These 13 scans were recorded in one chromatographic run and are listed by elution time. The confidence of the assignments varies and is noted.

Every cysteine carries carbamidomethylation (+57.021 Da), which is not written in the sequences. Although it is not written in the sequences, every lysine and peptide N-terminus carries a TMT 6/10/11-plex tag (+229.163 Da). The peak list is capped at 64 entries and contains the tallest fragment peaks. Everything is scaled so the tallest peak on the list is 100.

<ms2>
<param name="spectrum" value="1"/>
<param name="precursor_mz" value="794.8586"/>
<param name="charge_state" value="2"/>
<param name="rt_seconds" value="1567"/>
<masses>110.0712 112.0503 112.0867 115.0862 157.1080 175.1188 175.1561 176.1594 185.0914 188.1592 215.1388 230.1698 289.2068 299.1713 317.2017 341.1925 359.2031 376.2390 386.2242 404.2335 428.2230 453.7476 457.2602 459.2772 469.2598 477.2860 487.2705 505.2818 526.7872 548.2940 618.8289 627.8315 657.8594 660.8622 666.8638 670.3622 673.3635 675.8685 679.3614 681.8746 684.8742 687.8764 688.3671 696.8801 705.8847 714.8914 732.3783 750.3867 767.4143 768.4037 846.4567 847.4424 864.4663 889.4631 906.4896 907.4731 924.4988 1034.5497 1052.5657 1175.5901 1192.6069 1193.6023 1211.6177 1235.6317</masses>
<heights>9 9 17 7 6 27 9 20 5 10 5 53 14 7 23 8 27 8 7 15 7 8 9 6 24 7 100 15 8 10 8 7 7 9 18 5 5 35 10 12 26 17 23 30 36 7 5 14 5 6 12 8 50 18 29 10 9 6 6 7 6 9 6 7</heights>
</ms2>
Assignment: SST[Phospho]PPRQSPS[Phospho]R (prob. 0.90); SSTPPRQS[Phospho]PS[Phospho]R (prob. 0.05)
The peaks do not settle the modification site.
Modified residues: phosphorylation on T3 and phosphorylation on S10
Precursor mass error: +1.0 ppm
Bonds covered: 3 of 10
From protein: Serine/arginine repetitive matrix protein 2 (SRRM2, Q9UQ35)
Organism: Homo sapiens
Neutral mass: 1587.703 Da
Labelled peaks, taking the likeliest candidate: 175.1188 y1 | 317.2017 b1 | 404.2335 b2 | 157.1080 y1-H2O | 341.1925 y3-H3PO4 | 428.2230 y4-H3PO4 | 906.4896 y8-H3PO4 | 453.7476 y8-H3PO4(2+) | 386.2242 b2-H2O | 487.2705 b3-H3PO4 | 1052.5657 b8-H3PO4 | 526.7872 b8-H3PO4(2+) | 289.2068 a1 | 376.2390 a2 | 112.0867 imm(R-NH3) | 230.1698 intact tag

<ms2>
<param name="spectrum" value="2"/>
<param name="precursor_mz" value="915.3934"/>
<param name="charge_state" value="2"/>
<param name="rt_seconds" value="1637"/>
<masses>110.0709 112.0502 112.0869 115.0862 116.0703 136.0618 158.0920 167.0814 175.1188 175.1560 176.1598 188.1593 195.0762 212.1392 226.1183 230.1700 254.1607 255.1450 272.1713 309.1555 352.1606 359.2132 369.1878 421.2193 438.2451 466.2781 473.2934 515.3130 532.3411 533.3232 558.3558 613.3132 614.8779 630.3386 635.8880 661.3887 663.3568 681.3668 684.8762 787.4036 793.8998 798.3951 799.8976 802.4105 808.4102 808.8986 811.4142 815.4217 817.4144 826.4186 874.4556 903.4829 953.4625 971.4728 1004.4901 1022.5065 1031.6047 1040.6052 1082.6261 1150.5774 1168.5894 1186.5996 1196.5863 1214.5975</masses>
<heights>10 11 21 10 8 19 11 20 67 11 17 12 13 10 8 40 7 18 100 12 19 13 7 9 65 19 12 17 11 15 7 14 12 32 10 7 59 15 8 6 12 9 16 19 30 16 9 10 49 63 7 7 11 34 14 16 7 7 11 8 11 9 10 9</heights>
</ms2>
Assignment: ERDGQSS[Phospho]PQPS[Phospho]PR (prob. 0.95)
Modified residues: phosphorylation on S7 and phosphorylation on S11
Precursor mass error: +0.7 ppm
Bonds covered: 6 of 12
From protein: F-actin-uncapping protein LRRC16A (CARMIL1, Q5VZK9)
Organism: Homo sapiens
Neutral mass: 1828.772 Da
Labelled peaks: 175.1188 y1 | 272.1713 y2 | 359.2132 b1 | 515.3130 b2 | 630.3386 b3 | 815.4217 b5 | 158.0920 y1-NH3 | 254.1607 y2-H2O | 255.1450 y2-NH3 | 438.2451 y4-H3PO4 | 663.3568 y6-H3PO4 | 613.3132 b3-NH3 | 798.3951 b5-NH3 | 971.4728 b7-H3PO4 | 1196.5863 b9-H3PO4 | 112.0869 imm(R-NH3) | 230.1700 intact tag

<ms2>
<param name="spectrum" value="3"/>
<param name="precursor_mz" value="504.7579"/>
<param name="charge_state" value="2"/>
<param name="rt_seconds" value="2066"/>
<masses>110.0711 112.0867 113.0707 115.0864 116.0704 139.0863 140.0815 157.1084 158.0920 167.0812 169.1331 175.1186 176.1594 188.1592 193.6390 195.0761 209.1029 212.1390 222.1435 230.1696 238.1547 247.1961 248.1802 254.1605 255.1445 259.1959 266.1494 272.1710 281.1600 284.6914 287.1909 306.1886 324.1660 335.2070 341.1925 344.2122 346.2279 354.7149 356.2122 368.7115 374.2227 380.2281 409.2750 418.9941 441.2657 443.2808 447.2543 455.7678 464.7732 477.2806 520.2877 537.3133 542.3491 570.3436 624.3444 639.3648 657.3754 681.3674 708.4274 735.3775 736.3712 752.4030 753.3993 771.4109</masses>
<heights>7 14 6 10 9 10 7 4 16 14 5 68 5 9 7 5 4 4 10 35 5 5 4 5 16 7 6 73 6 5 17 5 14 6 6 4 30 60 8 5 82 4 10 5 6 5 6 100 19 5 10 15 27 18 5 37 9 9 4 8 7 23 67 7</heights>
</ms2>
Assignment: GSPVS[Phospho]PR (prob. 0.99)
Modified residues: phosphorylation on S5
Precursor mass error: +0.8 ppm
Bonds covered: 5 of 6
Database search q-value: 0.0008
From protein: Mediator of DNA damage checkpoint protein 1 (MDC1, Q14676)
Organism: Homo sapiens
Neutral mass: 1007.501 Da
Labelled peaks: 175.1186 y1 | 272.1710 y2 | 287.1909 b1 | 374.2227 b2 | 570.3436 b4 | 157.1084 y1-H2O | 158.0920 y1-NH3 | 254.1605 y2-H2O | 255.1445 y2-NH3 | 341.1925 y3-H3PO4 | 537.3133 y5-H3PO4 | 624.3444 y6-H3PO4 | 356.2122 b2-H2O | 639.3648 b5-H3PO4 | 259.1959 a1 | 346.2279 a2 | 443.2808 a3 | 542.3491 a4 | 455.7678 p-H3PO4(2+) | 112.0867 imm(R-NH3) | 230.1696 intact tag

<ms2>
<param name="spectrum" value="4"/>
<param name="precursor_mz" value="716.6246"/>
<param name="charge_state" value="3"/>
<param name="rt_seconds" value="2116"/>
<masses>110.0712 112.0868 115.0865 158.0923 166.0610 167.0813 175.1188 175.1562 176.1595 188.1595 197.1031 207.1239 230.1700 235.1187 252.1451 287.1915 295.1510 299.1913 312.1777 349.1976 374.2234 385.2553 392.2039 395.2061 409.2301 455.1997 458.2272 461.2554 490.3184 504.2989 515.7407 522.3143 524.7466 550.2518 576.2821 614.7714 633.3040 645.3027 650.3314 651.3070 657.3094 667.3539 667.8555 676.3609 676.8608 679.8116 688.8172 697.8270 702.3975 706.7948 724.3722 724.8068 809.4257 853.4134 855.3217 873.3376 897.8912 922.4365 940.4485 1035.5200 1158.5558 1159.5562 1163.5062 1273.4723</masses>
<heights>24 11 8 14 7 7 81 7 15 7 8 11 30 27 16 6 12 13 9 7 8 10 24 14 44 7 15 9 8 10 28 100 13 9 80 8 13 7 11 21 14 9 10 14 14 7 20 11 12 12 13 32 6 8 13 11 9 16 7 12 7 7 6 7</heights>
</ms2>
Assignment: GSSDGRGS[Phospho]DS[Phospho]ESDLPHR (prob. 0.99)
Modified residues: phosphorylation on S8 and phosphorylation on S10
Precursor mass error: -0.0 ppm
Bonds covered: 12 of 16
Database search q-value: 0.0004
From protein: LIM and calponin homology domains-containing protein 1 (LIMCH1, Q9UPQ0)
Organism: Homo sapiens
Neutral mass: 2146.852 Da
Labelled peaks: 175.1188 y1 | 312.1777 y2 | 409.2301 y3 | 522.3143 y4 | 724.3722 y6 | 853.4134 y7 | 287.1915 b1 | 374.2234 b2 | 461.2554 b3 | 576.2821 b4 | 633.3040 b5 | 395.2061 b6(2+) | 158.0923 y1-NH3 | 295.1510 y2-NH3 | 392.2039 y3-NH3 | 922.4365 y8-H3PO4 | 458.2272 b8-H3PO4(2+) | 515.7407 b9-H3PO4(2+) | 207.1239 int(PH-CO) | 235.1187 int(PH) | 110.0712 imm(H) | 112.0868 imm(R-NH3) | 230.1700 intact tag

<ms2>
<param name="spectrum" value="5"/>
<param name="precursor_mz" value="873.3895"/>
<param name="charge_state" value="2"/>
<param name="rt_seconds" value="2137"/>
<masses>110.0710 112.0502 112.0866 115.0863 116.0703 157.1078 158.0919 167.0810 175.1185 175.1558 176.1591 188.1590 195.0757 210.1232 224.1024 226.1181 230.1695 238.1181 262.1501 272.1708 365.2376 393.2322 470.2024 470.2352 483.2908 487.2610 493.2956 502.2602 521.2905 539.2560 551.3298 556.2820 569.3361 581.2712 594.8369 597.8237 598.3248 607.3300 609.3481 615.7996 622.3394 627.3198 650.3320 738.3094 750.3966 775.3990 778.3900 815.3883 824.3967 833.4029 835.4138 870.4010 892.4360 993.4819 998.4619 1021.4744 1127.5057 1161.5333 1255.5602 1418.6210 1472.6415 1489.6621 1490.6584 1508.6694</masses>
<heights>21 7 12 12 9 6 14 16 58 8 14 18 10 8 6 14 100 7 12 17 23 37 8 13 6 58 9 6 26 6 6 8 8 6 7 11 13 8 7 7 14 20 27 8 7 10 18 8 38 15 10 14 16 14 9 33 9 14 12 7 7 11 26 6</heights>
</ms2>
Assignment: YQEQGGEAS[Phospho]PQSR (prob. 0.99)
Modified residues: phosphorylation on S9
Precursor mass error: +1.4 ppm
Bonds covered: 10 of 12
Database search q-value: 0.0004
Neutral mass: 1744.764 Da
Labelled peaks: 175.1185 y1 | 262.1501 y2 | 487.2610 y4 | 393.2322 b1 | 521.2905 b2 | 650.3320 b3 | 778.3900 b4 | 835.4138 b5 | 892.4360 b6 | 1021.4744 b7 | 157.1078 y1-H2O | 158.0919 y1-NH3 | 470.2352 y4-NH3 | 556.2820 y5-H3PO4 | 627.3198 y6-H3PO4 | 870.4010 y9-H3PO4 | 998.4619 y10-H3PO4 | 1127.5057 y11-H3PO4 | 1255.5602 y12-H3PO4 | 1161.5333 b9-H3PO4 | 365.2376 a1 | 493.2956 a2 | 622.3394 a3 | 750.3966 a4 | 993.4819 a7 | 824.3967 p-H3PO4(2+) | 226.1181 int(PQ) | 112.0866 imm(R-NH3) | 230.1695 intact tag

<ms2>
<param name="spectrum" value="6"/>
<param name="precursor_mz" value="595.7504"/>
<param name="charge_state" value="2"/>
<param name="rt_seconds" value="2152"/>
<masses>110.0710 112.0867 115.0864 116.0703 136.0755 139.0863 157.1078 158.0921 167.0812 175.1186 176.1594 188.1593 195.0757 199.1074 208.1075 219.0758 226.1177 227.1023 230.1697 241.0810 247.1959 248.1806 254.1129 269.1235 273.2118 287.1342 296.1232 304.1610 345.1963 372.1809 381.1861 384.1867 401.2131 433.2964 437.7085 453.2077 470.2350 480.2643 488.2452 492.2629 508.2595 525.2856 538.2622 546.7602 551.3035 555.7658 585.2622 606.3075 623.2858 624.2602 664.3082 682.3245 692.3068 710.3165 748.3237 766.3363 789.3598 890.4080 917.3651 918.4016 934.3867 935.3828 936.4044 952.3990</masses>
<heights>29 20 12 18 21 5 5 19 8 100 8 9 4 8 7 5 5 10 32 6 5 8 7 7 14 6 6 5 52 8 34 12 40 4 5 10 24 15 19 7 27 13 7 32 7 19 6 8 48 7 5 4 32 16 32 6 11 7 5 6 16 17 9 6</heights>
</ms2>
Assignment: DYDS[Phospho]PER (prob. 0.99)
Modified residues: phosphorylation on S4
Precursor mass error: +0.6 ppm
Bonds covered: 6 of 6
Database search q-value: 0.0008
From protein: RNA-binding protein 5 (RBM5, P52756)
Organism: Homo sapiens
Neutral mass: 1189.486 Da
Labelled peaks: 175.1186 y1 | 304.1610 y2 | 401.2131 y3 | 345.1963 b1 | 508.2595 b2 | 623.2858 b3 | 157.1078 y1-H2O | 158.0921 y1-NH3 | 287.1342 y2-NH3 | 384.1867 y3-NH3 | 470.2350 y4-H3PO4 | 585.2622 y5-H3PO4 | 748.3237 y6-H3PO4 | 692.3068 b4-H3PO4 | 789.3598 b5-H3PO4 | 918.4016 b6-H3PO4 | 480.2643 a2 | 546.7602 p-H3PO4(2+) | 199.1074 int(PE-CO) | 227.1023 int(PE) | 112.0867 imm(R-NH3) | 136.0755 imm(Y) | 230.1697 intact tag

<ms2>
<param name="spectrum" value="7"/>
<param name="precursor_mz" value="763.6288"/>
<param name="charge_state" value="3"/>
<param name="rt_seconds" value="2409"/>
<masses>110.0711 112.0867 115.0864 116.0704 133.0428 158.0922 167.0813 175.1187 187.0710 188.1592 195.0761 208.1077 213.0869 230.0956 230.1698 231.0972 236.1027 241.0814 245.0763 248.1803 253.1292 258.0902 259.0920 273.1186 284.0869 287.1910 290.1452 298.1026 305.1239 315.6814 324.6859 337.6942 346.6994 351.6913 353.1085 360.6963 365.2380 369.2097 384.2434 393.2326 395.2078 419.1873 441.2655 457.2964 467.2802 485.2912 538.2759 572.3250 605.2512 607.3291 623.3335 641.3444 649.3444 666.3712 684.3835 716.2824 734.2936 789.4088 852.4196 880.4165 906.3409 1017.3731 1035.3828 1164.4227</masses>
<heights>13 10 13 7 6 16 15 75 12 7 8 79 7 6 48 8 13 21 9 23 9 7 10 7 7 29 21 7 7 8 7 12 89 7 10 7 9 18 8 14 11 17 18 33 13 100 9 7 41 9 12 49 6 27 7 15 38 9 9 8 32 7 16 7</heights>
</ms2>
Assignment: GPTSS[Phospho]PCEEEGDEGEEDR (prob. 0.95)
Modified residues: phosphorylation on S5
Precursor mass error: +0.8 ppm
Bonds covered: 12 of 17
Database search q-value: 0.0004
From protein: Zinc finger CCCH domain-containing protein 18 (ZC3H18, Q86VM9)
Organism: Homo sapiens
Neutral mass: 2287.865 Da
Labelled peaks: 175.1187 y1 | 290.1452 y2 | 419.1873 y3 | 605.2512 y5 | 734.2936 y6 | 906.3409 y8 | 1035.3828 y9 | 1164.4227 y10 | 287.1910 b1 | 384.2434 b2 | 485.2912 b3 | 572.3250 b4 | 158.0922 y1-NH3 | 273.1186 y2-NH3 | 716.2824 y6-H2O | 1017.3731 y9-H2O | 467.2802 b3-H2O | 641.3444 b5-H3PO4 | 457.2964 a3 | 187.0710 int(EG) | 230.0956 int(PC-CO) | 231.0972 int(EE-CO) | 241.0814 int(EE-H2O) | 245.0763 int(DE) | 258.0902 int(PC) | 259.0920 int(EE) | 112.0867 imm(R-NH3) | 133.0428 imm(C(cam)) | 230.1698 intact tag

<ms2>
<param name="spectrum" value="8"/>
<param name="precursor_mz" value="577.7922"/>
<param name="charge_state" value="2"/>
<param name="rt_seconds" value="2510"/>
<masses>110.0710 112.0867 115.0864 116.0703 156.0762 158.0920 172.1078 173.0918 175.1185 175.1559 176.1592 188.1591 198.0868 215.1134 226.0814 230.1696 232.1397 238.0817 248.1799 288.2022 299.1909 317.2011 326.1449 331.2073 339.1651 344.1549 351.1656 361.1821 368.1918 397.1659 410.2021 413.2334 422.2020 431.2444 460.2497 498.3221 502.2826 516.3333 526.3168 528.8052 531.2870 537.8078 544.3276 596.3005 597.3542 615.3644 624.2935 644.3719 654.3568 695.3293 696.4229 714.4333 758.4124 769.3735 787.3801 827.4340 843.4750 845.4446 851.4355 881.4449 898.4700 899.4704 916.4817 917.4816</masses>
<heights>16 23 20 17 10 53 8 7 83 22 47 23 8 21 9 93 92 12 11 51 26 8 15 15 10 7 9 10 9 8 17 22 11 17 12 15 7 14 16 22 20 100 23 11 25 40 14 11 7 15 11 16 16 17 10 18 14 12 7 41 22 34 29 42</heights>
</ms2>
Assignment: S[Phospho]NIAVEGR (prob. 0.99)
Modified residues: phosphorylation on S1
Precursor mass error: +0.3 ppm
Bonds covered: 7 of 7
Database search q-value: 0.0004
From protein: DENN domain-containing protein 1A (DENND1A, Q8TEH3)
Organism: Homo sapiens
Neutral mass: 1153.570 Da
Labelled peaks: 175.1185 y1 | 232.1397 y2 | 361.1821 y3 | 460.2497 y4 | 531.2870 y5 | 644.3719 y6 | 758.4124 y7 | 397.1659 b1 | 624.2935 b3 | 695.3293 b4 | 158.0920 y1-NH3 | 215.1134 y2-NH3 | 344.1549 y3-NH3 | 413.2334 b2-H3PO4 | 526.3168 b3-H3PO4 | 597.3542 b4-H3PO4 | 696.4229 b5-H3PO4 | 596.3005 a3 | 528.8052 p-H3PO4(2+) | 112.0867 imm(R-NH3) | 230.1696 intact tag

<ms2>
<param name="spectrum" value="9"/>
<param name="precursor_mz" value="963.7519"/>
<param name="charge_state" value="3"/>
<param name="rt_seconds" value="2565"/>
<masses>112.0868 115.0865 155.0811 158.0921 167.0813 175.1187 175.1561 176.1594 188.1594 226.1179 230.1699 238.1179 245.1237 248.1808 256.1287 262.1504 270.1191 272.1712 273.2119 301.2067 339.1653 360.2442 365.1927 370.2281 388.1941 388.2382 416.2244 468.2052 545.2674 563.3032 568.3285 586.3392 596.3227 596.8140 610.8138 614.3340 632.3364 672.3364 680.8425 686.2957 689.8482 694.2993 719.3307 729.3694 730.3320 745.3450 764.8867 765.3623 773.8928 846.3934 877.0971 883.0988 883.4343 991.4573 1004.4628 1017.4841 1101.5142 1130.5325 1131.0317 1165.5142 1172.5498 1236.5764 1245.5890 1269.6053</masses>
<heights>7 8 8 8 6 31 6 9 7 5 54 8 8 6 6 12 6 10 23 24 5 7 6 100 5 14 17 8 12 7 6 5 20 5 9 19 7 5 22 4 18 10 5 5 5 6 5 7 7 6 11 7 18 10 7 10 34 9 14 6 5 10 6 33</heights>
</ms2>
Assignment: AS[Phospho]PEPQRENASPAPGTT[Phospho]AEEAM[Oxidation]SR (prob. 0.40); AS[Phospho]PEPQRENASPAPGT[Phospho]TAEEAM[Oxidation]SR (prob. 0.40); AS[Phospho]PEPQRENAS[Phospho]PAPGTTAEEAM[Oxidation]SR (prob. 0.05); something unlisted (prob. 0.15)
The peaks do not settle the modification site.
From protein: Large proline-rich protein BAG6 (BAG6, P46379)
Organism: Homo sapiens
Neutral mass: 2888.234 Da
Labelled peaks, taking the likeliest candidate: 175.1187 y1 | 262.1504 y2 | 301.2067 b1 | 468.2052 b2 | 694.2993 b4 | 158.0921 y1-NH3 | 245.1237 y2-NH3 | 416.2244 y4-CH4SO | 545.2674 y5-CH4SO | 745.3450 y7-CH4SO | 370.2281 b2-H3PO4 | 596.3227 b4-H3PO4 | 610.8138 b9-H3PO4(2+) | 689.8482 b11-H3PO4(2+) | 773.8928 b13-H3PO4(2+) | 273.2119 a1 | 226.1179 int(APG) | 238.1179 int(ASP-H2O) | 256.1287 int(ASP) | 112.0868 imm(R-NH3) | 230.1699 intact tag

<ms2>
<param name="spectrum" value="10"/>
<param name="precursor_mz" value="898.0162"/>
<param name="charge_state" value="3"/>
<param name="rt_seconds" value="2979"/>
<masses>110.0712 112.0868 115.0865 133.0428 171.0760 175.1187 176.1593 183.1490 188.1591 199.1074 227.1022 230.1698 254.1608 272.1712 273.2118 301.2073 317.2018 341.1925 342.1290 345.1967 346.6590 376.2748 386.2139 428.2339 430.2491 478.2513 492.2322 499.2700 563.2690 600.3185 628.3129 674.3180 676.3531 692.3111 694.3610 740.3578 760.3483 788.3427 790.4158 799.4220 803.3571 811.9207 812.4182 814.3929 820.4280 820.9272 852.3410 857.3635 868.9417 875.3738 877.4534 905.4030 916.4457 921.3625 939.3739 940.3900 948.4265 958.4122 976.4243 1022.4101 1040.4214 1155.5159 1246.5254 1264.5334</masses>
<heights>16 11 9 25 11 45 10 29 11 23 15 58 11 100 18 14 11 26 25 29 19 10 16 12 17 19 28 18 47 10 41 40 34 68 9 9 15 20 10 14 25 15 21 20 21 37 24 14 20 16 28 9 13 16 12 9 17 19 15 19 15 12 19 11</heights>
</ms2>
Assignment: DM[Oxidation]AECSTPLPEDCS[Phospho]PTHS[Phospho]PR (prob. 0.90); DM[Oxidation]AECST[Phospho]PLPEDCSPTHS[Phospho]PR (prob. 0.05)
The peaks do not settle the modification site.
Modified residues: oxidation on M2, phosphorylation on S14 and phosphorylation on S18
Precursor mass error: +0.4 ppm
Bonds covered: 9 of 19
From protein: A-kinase anchor protein 13 (AKAP13, Q12802)
Organism: Homo sapiens
Neutral mass: 2691.027 Da
Labelled peaks, taking the likeliest candidate: 175.1187 y1 | 272.1712 y2 | 345.1967 b1 | 492.2322 b2 | 563.2690 b3 | 692.3111 b4 | 852.3410 b5 | 939.3739 b6 | 1040.4214 b7 | 254.1608 y2-H2O | 341.1925 y3-H3PO4 | 478.2513 y4-H3PO4 | 676.3531 y6-H3PO4 | 428.2339 b2-CH4SO | 499.2700 b3-CH4SO | 628.3129 b4-CH4SO | 788.3427 b5-CH4SO | 875.3738 b6-CH4SO | 921.3625 b6-H2O | 976.4243 b7-CH4SO | 1022.4101 b7-H2O | 317.2018 a1 | 342.1290 int(PED) | 110.0712 imm(H) | 112.0868 imm(R-NH3) | 133.0428 imm(C(cam)) | 230.1698 intact tag

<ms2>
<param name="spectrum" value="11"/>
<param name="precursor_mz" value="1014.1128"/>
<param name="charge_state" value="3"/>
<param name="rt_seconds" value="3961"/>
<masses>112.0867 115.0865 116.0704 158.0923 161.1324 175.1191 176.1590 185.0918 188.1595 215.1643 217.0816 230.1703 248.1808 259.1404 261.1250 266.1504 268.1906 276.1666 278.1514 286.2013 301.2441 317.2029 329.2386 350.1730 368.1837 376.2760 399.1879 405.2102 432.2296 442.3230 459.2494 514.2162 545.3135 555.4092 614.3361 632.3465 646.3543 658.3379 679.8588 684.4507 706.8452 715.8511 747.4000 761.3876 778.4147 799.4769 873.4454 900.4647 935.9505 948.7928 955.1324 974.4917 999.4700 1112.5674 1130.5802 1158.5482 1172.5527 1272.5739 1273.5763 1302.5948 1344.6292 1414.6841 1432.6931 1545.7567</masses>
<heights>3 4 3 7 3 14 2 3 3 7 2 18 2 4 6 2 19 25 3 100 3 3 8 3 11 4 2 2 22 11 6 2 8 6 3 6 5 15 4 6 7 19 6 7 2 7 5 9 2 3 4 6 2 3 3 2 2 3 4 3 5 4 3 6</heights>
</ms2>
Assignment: SDISERPSVDDIES[Phospho]ETGS[Phospho]TGALETR (prob. 0.80); SDISERPSVDDIES[Phospho]ET[Phospho]GSTGALETR (prob. 0.10)
The peaks do not settle the modification site.
From protein: Phospholipid transfer protein C2CD2L (C2CD2L, O14523)
Organism: Homo sapiens
Neutral mass: 3039.317 Da
Labelled peaks, taking the likeliest candidate: 175.1191 y1 | 276.1666 y2 | 405.2102 y3 | 646.3543 y6 | 747.4000 y7 | 317.2029 b1 | 432.2296 b2 | 545.3135 b3 | 632.3465 b4 | 761.3876 b5 | 459.2494 b6(2+) | 658.3379 b10(2+) | 715.8511 b11(2+) | 158.0923 y1-NH3 | 259.1404 y2-NH3 | 873.4454 y9-H3PO4 | 974.4917 y10-H3PO4 | 614.3361 b4-H2O | 900.4647 b6-NH3 | 706.8452 b11-H2O(2+) | 935.9505 b15-H3PO4(2+) | 399.1879 int(PSVD) | 514.2162 int(PSVDD) | 112.0867 imm(R-NH3) | 230.1703 intact tag

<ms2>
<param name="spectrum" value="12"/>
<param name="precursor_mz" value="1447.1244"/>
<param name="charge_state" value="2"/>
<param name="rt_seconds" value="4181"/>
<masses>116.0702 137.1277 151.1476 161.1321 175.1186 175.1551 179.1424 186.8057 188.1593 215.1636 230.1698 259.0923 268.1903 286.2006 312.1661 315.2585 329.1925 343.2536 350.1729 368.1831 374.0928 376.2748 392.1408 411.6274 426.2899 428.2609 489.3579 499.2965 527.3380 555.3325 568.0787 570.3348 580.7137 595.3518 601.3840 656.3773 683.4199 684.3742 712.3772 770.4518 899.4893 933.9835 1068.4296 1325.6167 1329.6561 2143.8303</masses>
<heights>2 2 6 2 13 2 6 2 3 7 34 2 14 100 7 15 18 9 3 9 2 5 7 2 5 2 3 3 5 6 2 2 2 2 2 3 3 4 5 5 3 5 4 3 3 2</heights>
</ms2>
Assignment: IM[Oxidation]EETS[Phospho]GM[Oxidation]EEEEEEESIAAVPGR (prob. 0.50); IM[Oxidation]EET[Phospho]SGM[Oxidation]EEEEEEESIAAVPGR (prob. 0.40)
The peaks do not settle the modification site.
From protein: Bromodomain adjacent to zinc finger domain protein 2A (BAZ2A, Q9UIF9)
Organism: Homo sapiens
Neutral mass: 2892.234 Da
Labelled peaks, taking the likeliest candidate: 175.1186 y1 | 329.1925 y3 | 428.2609 y4 | 499.2965 y5 | 570.3348 y6 | 683.4199 y7 | 770.4518 y8 | 899.4893 y9 | 343.2536 b1 | 312.1661 y3-NH3 | 426.2899 b2-CH4SO | 555.3325 b3-CH4SO | 684.3742 b4-CH4SO | 315.2585 a1 | 230.1698 intact tag

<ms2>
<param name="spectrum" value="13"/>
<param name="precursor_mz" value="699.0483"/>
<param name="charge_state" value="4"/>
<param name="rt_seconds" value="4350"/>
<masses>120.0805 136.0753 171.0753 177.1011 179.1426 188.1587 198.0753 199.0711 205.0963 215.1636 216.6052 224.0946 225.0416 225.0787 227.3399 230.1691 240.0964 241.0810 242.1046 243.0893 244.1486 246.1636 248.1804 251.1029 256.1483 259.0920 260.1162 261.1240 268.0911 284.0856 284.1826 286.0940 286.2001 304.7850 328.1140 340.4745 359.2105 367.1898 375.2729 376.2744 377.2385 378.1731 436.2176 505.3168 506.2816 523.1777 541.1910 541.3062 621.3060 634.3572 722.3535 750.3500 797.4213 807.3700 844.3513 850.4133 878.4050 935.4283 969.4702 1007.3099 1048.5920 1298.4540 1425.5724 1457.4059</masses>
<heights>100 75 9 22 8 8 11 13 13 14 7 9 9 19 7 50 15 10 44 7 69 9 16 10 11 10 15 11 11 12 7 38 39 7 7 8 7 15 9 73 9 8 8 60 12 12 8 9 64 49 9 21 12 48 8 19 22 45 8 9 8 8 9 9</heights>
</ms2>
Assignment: FEDEGAGFEES[Phospho]SETGDYEEK (prob. 0.35); FEDEGAGFEESS[Phospho]ETGDYEEK (prob. 0.35); FEDEGAGFEESSET[Phospho]GDYEEK (prob. 0.25)
The peaks do not settle the modification site.
From protein: Microtubule-associated protein 1B (MAP1B, P46821)
Organism: Homo sapiens
Neutral mass: 2792.164 Da
Labelled peaks, taking the likeliest candidate: 376.2744 y1 | 505.3168 y2 | 634.3572 y3 | 797.4213 y4 | 969.4702 y6 | 377.2385 b1 | 506.2816 b2 | 621.3060 b3 | 750.3500 b4 | 807.3700 b5 | 878.4050 b6 | 935.4283 b7 | 722.3535 a4 | 850.4133 a6 | 177.1011 int(GF-CO) | 205.0963 int(GF) | 241.0810 int(EE-H2O) | 259.0920 int(EE) | 120.0805 imm(F) | 136.0753 imm(Y) | 230.1691 intact tag

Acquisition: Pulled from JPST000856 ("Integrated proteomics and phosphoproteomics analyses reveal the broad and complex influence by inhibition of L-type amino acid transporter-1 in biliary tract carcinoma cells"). Source species: Homo sapiens. Sample details: strain: KKU-100; material: biliary tract cancer cells; extract: IMAC phosphopeptide enrichment. Digestion enzyme: trypsin. Data acquired on Q Exactive.